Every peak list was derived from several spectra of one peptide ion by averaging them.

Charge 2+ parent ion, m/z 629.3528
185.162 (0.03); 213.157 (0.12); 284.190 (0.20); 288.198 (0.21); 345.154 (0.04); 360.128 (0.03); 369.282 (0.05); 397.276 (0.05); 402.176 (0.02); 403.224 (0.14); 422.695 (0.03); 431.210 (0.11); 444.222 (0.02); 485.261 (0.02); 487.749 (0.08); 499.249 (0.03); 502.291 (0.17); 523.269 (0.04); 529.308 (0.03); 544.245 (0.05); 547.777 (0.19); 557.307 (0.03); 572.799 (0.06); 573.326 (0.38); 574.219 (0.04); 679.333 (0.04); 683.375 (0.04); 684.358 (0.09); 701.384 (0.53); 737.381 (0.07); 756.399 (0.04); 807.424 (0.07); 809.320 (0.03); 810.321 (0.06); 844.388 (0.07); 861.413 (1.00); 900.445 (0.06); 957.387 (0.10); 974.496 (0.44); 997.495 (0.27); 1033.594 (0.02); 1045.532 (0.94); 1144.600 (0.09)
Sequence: IVALC[Carbamidomethyl]QAVDLR (99%)
Modified residues: carbamidomethylation on C5
Molecular formula: C54H96N16O16S
Monoisotopic mass: 1256.6911 Da
Source protein: Phenylalanine/tyrosine ammonia-lyase (PAL1, Q8VXG7)
Location: 503-513
Taxon: Zea mays
Residues whose order the peaks leave open: L10-R11
Assigned peaks: a2 at 185.162; b2 at 213.157; b3 at 284.190; y2 at 288.198; ALC[Carbamidomethyl] internal at 345.154; C[Carbamidomethyl]QA internal at 360.128; a4 at 369.282; b4 at 397.276; LC[Carbamidomethyl]Q internal at 402.176; y3 at 403.224; y7-NH3(2+) at 422.695; y7(2+) at 431.210; VALC[Carbamidomethyl] internal at 444.222; y4-NH3 at 485.261; y8(2+) at 487.749; y4 at 502.291; y9(2+) at 523.269; a5 at 529.308; b5 at 557.307; y10(2+) at 572.799; y5 at 573.326; y6-H2O at 683.375; y6-NH3 at 684.358; y6 at 701.384; b7 at 756.399; y7-NH3 at 844.388; y7 at 861.413; y8 at 974.496; y9 at 1045.532; y10 at 1144.600

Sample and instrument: The specimen is from Zea mays. MS2 fragmentation method: CID.